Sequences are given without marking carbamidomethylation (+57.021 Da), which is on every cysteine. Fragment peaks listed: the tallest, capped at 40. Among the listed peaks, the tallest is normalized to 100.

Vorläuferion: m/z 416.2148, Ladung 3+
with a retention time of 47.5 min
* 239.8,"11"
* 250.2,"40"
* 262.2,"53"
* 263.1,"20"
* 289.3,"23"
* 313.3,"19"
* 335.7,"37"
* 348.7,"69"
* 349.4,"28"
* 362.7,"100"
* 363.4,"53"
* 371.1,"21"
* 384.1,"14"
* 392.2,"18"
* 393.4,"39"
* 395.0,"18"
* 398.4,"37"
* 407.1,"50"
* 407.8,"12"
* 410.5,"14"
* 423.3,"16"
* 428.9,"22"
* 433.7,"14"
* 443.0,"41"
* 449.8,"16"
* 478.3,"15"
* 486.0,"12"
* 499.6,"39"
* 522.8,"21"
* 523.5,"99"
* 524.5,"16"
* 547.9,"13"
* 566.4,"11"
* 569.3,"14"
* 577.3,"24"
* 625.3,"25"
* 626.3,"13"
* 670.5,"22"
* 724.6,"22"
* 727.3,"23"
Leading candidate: GEHVPGFCLPK(+6)
Estimated confidence: secure
Mods: a heavy SILAC label on K11; Formula: C50[13C]6H85N15O15S; Calculated mass: 1245.6272 Da; Share of listed intensity explained: 55%; Bonds covered: 7 of 10; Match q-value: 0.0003; From protein: Stalled ribosome sensor GCN1 (Gcn1, E9PVA8); Residues: 2248-2258; Organism: Mus musculus
Fragment annotation:
ion	m/z
y2	250.2
y4(2+)	262.2
b6(2+)	289.3
y5(2+)	335.7
b7(2+)	362.7
y3	363.4
parent-18(3+)	410.5
b4	423.3
b8(2+)	443.0
b9(2+)	499.6
y4	523.5
y4 13C	524.5
b10(2+)	547.9
b6	577.3
y5	670.5
b7	724.6
y6	727.3

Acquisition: The material is from Mus musculus. The sample: strain: TtT/GF; material: cultured cells; silac mix: vehicle (light) and TGFβ (heavy); fraction: fraction 16. The proteins had been digested by trypsin. MS/MS acquired on LTQ Orbitrap. Fragments were measured at unit resolution, so match them within 0.5 m/z.